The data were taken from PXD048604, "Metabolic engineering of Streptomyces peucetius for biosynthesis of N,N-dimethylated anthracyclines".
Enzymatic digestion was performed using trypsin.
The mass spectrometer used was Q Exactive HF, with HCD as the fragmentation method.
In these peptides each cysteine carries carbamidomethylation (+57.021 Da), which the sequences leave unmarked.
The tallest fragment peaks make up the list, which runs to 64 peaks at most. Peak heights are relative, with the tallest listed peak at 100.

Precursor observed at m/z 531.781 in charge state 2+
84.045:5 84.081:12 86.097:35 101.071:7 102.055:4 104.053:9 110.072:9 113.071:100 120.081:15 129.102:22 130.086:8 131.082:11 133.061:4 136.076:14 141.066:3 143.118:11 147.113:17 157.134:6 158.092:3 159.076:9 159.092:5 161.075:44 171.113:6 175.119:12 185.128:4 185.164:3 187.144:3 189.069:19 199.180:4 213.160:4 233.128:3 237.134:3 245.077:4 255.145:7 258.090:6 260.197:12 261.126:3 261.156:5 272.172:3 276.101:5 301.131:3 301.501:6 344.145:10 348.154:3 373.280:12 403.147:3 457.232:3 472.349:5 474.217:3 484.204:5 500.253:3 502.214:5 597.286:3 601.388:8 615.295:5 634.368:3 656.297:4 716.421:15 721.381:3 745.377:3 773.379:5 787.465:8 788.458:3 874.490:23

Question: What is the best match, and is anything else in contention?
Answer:
- GMSADEVLLK | firm

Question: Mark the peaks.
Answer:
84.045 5 imm. E-H2O
84.081 12 imm. K-NH3
86.097 35 imm. L/I
101.071 7 unknown
102.055 4 imm. E
104.053 9 imm. M
110.072 9 unknown
113.071 100 unknown
120.081 15 unknown
129.102 22 y1-H2O
130.086 8 y1-NH3
131.082 11 unknown
133.061 4 unknown
136.076 14 unknown
141.066 3 unknown
143.118 11 unknown
147.113 17 y1
157.134 6 unknown
158.092 3 unknown
159.076 9 unknown
159.092 5 unknown
161.075 44 a2
171.113 6 unknown
175.119 12 unknown
185.128 4 unknown
185.164 3 unknown
187.144 3 unknown
189.069 19 b2
199.180 4 unknown
213.160 4 unknown
233.128 3 unknown
237.134 3 unknown
245.077 4 unknown
255.145 7 unknown
258.090 6 b3-H2O
260.197 12 y2
261.126 3 unknown
261.156 5 unknown
272.172 3 unknown
276.101 5 b3
301.131 3 unknown
301.501 6 unknown
344.145 10 int DEV
348.154 3 unknown
373.280 12 y3
403.147 3 int SADE
457.232 3 int DEVL
472.349 5 y4
474.217 3 unknown
484.204 5 unknown
500.253 3 unknown
502.214 5 unknown
597.286 3 unknown
601.388 8 y5
615.295 5 unknown
634.368 3 unknown
656.297 4 unknown
716.421 15 y6
721.381 3 unknown
745.377 3 unknown
773.379 5 unknown
787.465 8 y7
788.458 3 unknown
874.490 23 y8

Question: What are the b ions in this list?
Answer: b2 and b3.

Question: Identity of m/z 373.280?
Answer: mz=373.280; ion=y3; description=the last 3 residues (LLK), charge 1+